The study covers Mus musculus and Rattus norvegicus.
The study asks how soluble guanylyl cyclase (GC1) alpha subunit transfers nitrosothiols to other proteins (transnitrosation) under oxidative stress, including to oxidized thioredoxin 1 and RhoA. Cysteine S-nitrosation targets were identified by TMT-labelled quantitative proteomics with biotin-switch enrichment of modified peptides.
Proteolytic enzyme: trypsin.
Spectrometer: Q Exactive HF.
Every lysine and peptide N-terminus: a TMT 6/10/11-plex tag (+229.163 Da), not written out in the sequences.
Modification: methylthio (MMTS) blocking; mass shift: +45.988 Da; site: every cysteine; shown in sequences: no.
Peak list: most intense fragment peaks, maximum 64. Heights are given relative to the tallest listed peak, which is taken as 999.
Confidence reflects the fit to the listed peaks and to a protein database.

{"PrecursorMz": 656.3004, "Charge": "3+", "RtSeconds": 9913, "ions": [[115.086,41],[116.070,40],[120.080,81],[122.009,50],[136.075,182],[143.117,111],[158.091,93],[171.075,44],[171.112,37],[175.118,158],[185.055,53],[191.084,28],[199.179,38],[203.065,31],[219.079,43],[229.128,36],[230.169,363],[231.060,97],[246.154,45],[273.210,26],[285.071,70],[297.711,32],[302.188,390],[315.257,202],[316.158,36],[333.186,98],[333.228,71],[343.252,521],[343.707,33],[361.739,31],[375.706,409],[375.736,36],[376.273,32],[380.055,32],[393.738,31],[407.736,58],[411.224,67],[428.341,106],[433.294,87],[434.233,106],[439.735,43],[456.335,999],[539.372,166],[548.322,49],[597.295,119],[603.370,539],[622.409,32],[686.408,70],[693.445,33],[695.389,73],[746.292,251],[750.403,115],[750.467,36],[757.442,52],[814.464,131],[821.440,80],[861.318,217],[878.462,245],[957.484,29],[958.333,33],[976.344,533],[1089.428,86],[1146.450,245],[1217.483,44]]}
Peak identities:
m/z 175.118: y1
m/z 246.154: y2
m/z 333.186: y3
m/z 434.233: y4
m/z 597.295: y5
m/z 746.292: y6
m/z 861.318: y7
m/z 976.344: y8
m/z 1089.428: y9
m/z 1146.450: y10
m/z 1217.483: y11
m/z 343.252: b1
m/z 456.335: b2
m/z 603.370: b3
m/z 750.403: b4
m/z 821.440: b5
m/z 878.462: b6
m/z 158.091: y1-NH3
m/z 229.128: y2-NH3
m/z 316.158: y3-NH3
m/z 958.333: y8-H2O
m/z 539.372: b3-CH4SO
m/z 686.408: b4-CH4SO
m/z 757.442: b5-CH4SO
m/z 814.464: b6-CH4SO
m/z 315.257: a1
m/z 428.341: a2
m/z 143.117: GI-CO internal
m/z 171.112: GI internal
m/z 191.084: M(+15.99)A-CO internal
m/z 203.065: DD-CO internal
m/z 219.079: M(+15.99)A internal
m/z 231.060: DD internal
m/z 380.055: DDC internal
m/z 136.075: imm(Y)
m/z 230.169: cleaved tag
Match: LLM(+15.99)M(+15.99)AGIDDCYTSAR
Estimated probability: 99%
Lower-ranked matches: n/a
Modified residues: oxidation on M3 and oxidation on M4
Calculated mass: 1965.8871 Da
Intensity explained: 76%